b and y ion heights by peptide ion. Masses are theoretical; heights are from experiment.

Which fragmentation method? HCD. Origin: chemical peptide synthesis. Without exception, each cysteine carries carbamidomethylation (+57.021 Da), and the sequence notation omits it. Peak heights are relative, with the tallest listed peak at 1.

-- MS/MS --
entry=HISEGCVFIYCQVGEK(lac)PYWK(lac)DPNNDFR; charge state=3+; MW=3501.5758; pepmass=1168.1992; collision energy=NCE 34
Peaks
175.119;0.73 y1
251.150;0.16 b2
322.187;0.22 y2
762.349;1.00 y11++
762.353;1.00 y6
877.380;0.17 y7
1523.691;0.24 y11

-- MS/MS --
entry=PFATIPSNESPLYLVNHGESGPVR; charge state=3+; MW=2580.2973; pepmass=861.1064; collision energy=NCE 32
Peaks
175.119;0.33 y1
186.124;0.03 y3++
245.128;0.43 b2
316.166;0.73 b3
417.213;1.00 b4
476.733;0.07 y9++
644.336;0.02 y6
701.358;0.14 y7
714.382;0.06 b7
769.410;0.23 y14++
812.926;0.01 y15++
838.417;0.08 y8
877.447;0.18 y16++
934.469;0.14 y17++
952.460;0.14 y9
977.984;0.03 y18++
1026.511;0.99 y19++
1051.528;0.16 y10
1083.053;0.02 y20++
1133.577;0.03 y21++
1164.612;0.10 y11
1242.630;0.14 y23++
1254.636;0.01 b12
1327.675;0.20 y12
1440.759;0.12 y13
1530.784;0.02 b14
1537.812;0.36 y14
1624.844;0.02 y15
1753.887;0.03 y16

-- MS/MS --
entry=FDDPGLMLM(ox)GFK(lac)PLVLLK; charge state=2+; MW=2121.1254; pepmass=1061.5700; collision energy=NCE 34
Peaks
147.113;0.36 y1
260.197;0.30 y2
263.103;0.17 b2
373.281;0.44 y3
378.130;0.35 b3
472.349;0.23 y4
532.204;0.20 b5
585.433;0.02 y5
645.288;0.25 b6
682.486;1.00 y6
776.328;0.19 b7
882.602;0.17 y7
889.412;0.09 b8
1029.671;0.05 y8
1036.448;0.03 b9
1086.692;0.30 y9
1233.728;0.13 y10
1240.538;0.03 b11
1346.812;0.09 y11
1477.852;0.07 y12